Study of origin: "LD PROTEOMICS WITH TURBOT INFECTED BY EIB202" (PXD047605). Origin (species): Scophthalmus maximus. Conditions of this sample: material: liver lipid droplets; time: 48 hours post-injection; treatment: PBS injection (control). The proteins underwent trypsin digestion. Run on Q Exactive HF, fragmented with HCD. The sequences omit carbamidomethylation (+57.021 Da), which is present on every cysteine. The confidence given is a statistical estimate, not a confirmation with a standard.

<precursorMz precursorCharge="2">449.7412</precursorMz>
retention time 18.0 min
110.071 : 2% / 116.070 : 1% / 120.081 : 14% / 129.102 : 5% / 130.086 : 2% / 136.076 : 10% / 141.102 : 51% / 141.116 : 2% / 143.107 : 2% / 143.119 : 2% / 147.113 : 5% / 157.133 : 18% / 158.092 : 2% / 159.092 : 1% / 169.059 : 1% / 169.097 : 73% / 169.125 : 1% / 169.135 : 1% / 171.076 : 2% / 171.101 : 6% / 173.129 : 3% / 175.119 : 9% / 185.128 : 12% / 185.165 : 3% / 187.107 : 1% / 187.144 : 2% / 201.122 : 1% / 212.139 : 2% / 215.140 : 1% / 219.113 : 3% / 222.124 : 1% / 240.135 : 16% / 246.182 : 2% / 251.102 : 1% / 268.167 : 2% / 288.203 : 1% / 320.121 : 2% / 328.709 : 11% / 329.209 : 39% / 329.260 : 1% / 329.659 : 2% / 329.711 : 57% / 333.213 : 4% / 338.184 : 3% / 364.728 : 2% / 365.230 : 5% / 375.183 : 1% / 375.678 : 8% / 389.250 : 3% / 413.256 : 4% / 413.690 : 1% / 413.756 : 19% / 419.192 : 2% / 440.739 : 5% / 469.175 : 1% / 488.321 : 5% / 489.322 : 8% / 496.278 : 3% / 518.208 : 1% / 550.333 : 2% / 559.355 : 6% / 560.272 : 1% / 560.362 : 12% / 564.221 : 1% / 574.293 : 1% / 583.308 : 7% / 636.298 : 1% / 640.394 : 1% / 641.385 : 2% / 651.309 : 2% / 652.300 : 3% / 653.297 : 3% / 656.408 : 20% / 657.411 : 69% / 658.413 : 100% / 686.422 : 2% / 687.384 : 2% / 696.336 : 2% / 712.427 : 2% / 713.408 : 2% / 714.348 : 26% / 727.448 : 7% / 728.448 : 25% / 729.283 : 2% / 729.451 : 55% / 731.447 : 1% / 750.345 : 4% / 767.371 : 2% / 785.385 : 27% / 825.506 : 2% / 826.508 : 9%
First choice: IAMSYSVK - 0.99
Mods: none
Formula: C40H67N9O12S
Bond coverage: 7 of 7
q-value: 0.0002
Observed mass: 897.468 Da
Peak assignments: y1-H2O at 129.102 | y1-NH3 at 130.086 | immonium Y at 136.076 | y1 at 147.113 | a2 at 157.133 | b2 at 185.128 | y2 at 246.182 | y3 at 333.213 | y4 at 496.278 | y5 at 583.308 | b6 at 653.297 | y6-H2O at 696.336 | y6 at 714.348 | y7-H2O at 767.371 | y7 at 785.385
Further peaks fit a co-eluting peptide: APAPAVTLR (2+), giving b2 at 169.097 | y1 at 175.119 | b3 at 240.135 | y2 at 288.203 | y3 at 389.250 | y4 at 488.321 | y5 at 559.355 | y6 at 656.408 | y7 at 727.448